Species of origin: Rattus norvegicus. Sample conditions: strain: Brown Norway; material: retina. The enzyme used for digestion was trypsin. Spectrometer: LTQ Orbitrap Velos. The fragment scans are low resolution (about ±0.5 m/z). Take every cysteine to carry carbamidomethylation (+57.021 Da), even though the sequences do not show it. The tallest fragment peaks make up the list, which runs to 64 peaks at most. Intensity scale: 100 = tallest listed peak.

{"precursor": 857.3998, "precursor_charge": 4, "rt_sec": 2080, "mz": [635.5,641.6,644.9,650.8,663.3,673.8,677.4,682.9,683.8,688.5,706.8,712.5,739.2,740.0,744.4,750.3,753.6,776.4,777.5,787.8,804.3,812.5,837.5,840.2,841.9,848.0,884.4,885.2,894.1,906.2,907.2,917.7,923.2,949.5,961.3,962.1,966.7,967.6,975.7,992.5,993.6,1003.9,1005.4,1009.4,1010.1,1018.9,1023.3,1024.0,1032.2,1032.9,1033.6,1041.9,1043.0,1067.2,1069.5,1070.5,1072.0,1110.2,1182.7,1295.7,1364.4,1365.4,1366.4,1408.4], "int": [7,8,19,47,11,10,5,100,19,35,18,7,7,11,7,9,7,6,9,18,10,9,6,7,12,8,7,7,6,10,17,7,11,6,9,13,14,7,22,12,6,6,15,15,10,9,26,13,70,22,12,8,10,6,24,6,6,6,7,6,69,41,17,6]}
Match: ESEKQNYLSEHCPPLHIPGSMSEVQELCK - high
Modified residues: only the fixed ones
Molecular formula: C145H228N40O50S3
Theoretical neutral mass: 3425.5690 Da
Error: +0.3 ppm
Share of listed intensity explained: 51%
Bond coverage: 8 of 28
From protein: Troponin I, fast skeletal muscle (Tnni2, P27768)
Position in protein: 38-66
Taxon: Rattus norvegicus
Precursor neutral mass: 3425.570 Da
Peak labels: 641.6 -> y17 3+; 650.8 -> b16 3+; 677.4 -> y5; 682.9 -> y12 2+; 688.5 -> b17 3+; 753.6 -> b12 2+; 776.4 -> y6; 812.5 -> y21 3+ or b21 3+; 907.2 -> b15 2+; 966.7 -> b16-H2O 2+; 975.7 -> b16 2+; 992.5 -> y8 or b8; 1023.3 -> b17-H2O 2+; 1032.2 -> b17 2+; 1041.9 -> y18 2+; 1110.2 -> y19 2+; 1364.4 -> y12; 1365.4 -> y12 isotope